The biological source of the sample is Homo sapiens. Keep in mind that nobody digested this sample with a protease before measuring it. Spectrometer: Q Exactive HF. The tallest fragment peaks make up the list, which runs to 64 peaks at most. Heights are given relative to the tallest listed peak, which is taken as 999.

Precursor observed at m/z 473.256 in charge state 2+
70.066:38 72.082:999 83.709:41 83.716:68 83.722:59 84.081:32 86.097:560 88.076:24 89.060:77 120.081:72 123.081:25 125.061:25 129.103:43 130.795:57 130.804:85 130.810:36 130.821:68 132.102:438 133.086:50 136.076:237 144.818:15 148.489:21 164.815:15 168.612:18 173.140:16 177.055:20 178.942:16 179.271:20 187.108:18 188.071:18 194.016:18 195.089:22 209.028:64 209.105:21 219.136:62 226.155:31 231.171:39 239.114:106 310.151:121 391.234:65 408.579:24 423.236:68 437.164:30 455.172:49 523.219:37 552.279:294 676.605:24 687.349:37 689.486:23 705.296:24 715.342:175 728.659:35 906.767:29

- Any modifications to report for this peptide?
  No, there is none to report.

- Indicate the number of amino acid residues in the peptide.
  The peptide has 8 residues.

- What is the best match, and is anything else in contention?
  THALEYVL, 99%

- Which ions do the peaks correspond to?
  y1 = 132.102, y2 = 231.171, b2 = 239.114, b3 = 310.151, b4 = 423.236, b5 = 552.279, b6 = 715.342, a6 = 687.349, HA internal = 209.105, imm. V = 72.082, imm. L/I = 86.097, imm. Y = 136.076

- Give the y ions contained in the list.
  y1 and y2.

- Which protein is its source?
  BRISC complex subunit Abraxas 2 (ABRAXAS2, Q15018), residues 140 to 147.